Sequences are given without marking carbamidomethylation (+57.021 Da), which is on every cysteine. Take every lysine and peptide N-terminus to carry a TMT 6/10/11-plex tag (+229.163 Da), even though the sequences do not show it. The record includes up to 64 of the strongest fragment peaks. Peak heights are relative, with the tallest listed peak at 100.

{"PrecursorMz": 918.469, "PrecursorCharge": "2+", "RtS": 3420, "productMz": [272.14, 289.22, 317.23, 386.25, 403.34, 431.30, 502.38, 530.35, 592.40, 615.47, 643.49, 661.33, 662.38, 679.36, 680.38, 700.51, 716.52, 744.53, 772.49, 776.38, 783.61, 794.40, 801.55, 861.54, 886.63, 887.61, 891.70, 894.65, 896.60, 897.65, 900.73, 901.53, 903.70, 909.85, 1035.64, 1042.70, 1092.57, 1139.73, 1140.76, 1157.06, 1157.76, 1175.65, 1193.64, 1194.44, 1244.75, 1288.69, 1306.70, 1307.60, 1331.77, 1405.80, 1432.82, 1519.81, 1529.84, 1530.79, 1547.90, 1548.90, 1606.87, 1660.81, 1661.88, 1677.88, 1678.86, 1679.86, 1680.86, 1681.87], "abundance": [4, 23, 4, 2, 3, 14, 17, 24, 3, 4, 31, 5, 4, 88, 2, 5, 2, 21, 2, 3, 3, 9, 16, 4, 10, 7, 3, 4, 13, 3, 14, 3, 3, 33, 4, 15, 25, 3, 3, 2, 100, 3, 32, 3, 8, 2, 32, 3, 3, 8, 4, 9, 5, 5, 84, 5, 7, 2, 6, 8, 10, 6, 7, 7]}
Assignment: SNVLTGLQDSSTDNR [very strong]
Chemical formula: C71[13C]4H127N22[15N]O30 | Theoretical neutral mass: 1834.9224 Da | Explained intensity: 86% | Bond coverage: 13 of 14 | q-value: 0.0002 | From protein: E3 SUMO-protein ligase CBX4 (CBX4, O00257) | Protein positions: 90-104 | Measured neutral mass: 1834.923 Da
Fragment ions: 1157.76 -> b9, 679.36 -> y6, 1547.90 -> b13, 909.85 -> p-H2O++, 1193.64 -> y11, 1306.70 -> y12, 643.49 -> b4, 1092.57 -> y10, 530.35 -> b3, 289.22 -> y2, 744.53 -> b5, 502.38 -> a3, 801.55 -> b6, 1042.70 -> b8, 431.30 -> b2, 896.60 -> b7-H2O, 886.63 -> a7, 1519.81 -> y14, 794.40 -> y7, 1405.80 -> y13, 1244.75 -> b10, 1661.88 -> b14, 1529.84 -> b13-H2O, 661.33 -> y6-H2O, 1548.90 -> b13 13C, 1035.64 -> y9, 615.47 -> a4, 272.14 -> y2-NH3, 1432.82 -> b12, 317.23 -> b1, 1139.73 -> b9-H2O, 1331.77 -> b11, 783.61 -> b6-H2O, 592.40 -> y5, 776.38 -> y7-H2O, 1194.44 -> y11 13C, 1307.60 -> y12 13C, 403.34 -> a2, 1175.65 -> y11-H2O, 1288.69 -> y12-H2O, 386.25 -> y3-H2O, 716.52 -> a5, 680.38 -> y6 13C

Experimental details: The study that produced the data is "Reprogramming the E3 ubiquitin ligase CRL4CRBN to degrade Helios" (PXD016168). In terms of species, the sample is from Homo sapiens. The sample: run type: fraction series; strain: Jurkat; material: cells; health: T-cell acute lymphoblastic leukemia cell line; time: 4 hours; tmt channels: vehicle (DMSO) x3, ALV1 1 µM, ALV2 1 µM; fraction: 16. Cleavage enzyme: trypsin. Spectra were acquired by CID fragmentation; the instrument was Orbitrap Fusion Lumos. Fragment tolerance: 0.5 m/z.